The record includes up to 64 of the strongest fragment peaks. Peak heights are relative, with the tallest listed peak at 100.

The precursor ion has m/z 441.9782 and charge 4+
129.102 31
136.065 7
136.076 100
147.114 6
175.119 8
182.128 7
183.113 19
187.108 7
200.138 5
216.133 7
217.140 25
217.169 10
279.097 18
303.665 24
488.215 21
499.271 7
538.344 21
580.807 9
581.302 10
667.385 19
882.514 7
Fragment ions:
  136.076 Imm-Y
  538.344 y4
  488.215 b4-H2O
  667.385 y5
  279.097 internal YD
  580.807 y9 2+
  175.119 y1
  216.133 internal SK
  882.514 y7
  499.271 y8 2+
  200.138 a2
Best candidate: QVYDVYDSKEHLLR
Chance of being right: 0.90
Modifications: none | Mass error: -0.3 ppm | Intensity explained: 60% | Bond coverage: 6 of 13 | Measured neutral mass: 1763.884 Da | Residues the ladder does not order: Q1-V5, S8-K9, H11-L13

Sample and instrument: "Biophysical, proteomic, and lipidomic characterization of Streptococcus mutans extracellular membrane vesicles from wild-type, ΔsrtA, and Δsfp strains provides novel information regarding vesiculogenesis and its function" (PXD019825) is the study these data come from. This sample is of Streptococcus mutans serotype C origin. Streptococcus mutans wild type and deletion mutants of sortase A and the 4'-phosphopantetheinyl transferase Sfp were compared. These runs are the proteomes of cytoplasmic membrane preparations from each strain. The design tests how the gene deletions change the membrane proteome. Conditions of this sample: material: cytoplasmic membrane; medium: Terleckyj defined medium; genotype: wild type. Digest: trypsin. The instrument was Q Exactive HF.